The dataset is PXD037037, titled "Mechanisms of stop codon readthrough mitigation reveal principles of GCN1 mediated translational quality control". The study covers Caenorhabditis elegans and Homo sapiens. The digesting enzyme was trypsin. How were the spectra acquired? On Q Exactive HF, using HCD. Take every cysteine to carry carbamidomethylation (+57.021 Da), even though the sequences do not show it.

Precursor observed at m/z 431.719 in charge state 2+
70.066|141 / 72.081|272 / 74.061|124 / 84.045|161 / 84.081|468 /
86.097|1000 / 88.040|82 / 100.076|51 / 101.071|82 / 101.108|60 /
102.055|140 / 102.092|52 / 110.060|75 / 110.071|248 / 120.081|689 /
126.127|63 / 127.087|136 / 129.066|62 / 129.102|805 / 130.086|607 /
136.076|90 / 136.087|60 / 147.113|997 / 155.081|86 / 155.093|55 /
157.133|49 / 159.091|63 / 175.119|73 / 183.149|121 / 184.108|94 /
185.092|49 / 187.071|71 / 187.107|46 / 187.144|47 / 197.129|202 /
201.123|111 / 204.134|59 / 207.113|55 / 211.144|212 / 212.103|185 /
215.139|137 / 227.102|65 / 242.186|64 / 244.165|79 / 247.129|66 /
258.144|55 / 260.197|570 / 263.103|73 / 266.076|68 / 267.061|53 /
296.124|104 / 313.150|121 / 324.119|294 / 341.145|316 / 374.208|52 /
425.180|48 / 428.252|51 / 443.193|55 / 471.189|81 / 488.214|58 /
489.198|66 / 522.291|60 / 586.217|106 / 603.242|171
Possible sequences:
#1 NEPFDIK - 0.90
PTMs: none
Chemical formula: C39H59N9O13
Monoisotopic mass: 861.4232 Da
Share of listed intensity explained: 66%
Bonds covered: 4 of 6
From protein: PNPLA domain-containing protein (ipla-5, Q9N5L3)
Position in protein: 40-46
Taxon: Caenorhabditis elegans
Peaks accounted for: 147.113 (y1), 260.197 (y2), 522.291 (y4), 341.145 (b3), 488.214 (b4), 603.242 (b5), 129.102 (y1-H2O), 130.086 (y1-NH3), 242.186 (y2-H2O), 324.119 (b3-NH3), 471.189 (b4-NH3), 586.217 (b5-NH3), 313.150 (a3), 227.102 (internal EP), 263.103 (internal FD), 489.198 (internal EPFD), 70.066 (imm(P)), 84.045 (imm(E-H2O)), 84.081 (imm(K-NH3)), 86.097 (imm(L/I)), 88.040 (imm(D)), 101.108 (imm(K)), 102.055 (imm(E)), 120.081 (imm(F))